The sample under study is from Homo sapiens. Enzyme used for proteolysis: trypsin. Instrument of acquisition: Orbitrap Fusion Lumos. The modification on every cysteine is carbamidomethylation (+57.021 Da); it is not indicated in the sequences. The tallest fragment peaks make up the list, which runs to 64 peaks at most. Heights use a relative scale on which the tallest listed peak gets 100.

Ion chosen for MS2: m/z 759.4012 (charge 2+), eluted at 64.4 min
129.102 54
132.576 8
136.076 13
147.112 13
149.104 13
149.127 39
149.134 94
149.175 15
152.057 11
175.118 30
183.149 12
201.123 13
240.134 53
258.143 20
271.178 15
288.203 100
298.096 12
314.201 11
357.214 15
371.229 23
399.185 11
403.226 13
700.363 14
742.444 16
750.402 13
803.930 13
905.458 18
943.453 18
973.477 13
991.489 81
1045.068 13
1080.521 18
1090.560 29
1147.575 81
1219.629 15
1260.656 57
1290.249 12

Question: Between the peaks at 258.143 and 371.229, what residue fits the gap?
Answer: A difference of 113.086 is observed; it matches leucine or isoleucine (L/I), residue mass 113.084.

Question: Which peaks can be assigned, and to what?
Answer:
288.20	y2
1147.58	y10
991.49	y8
1260.66	y11
240.13	b2-H2O
175.12	y1
1090.56	y9
371.23	b3
258.14	b2
271.18	y2-NH3
357.21	internal LGVS
973.48	y8-H2O
403.23	y3
750.40	prec-H2O 2+

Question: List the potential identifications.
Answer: EKLGVSCEVIDLR
Conf.: near certain, 99%
Other candidates: nothing close

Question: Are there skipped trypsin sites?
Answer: Missed sites: 1, after K2.

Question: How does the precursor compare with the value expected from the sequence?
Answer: Error -2.7 ppm vs. calculated m/z 759.4032.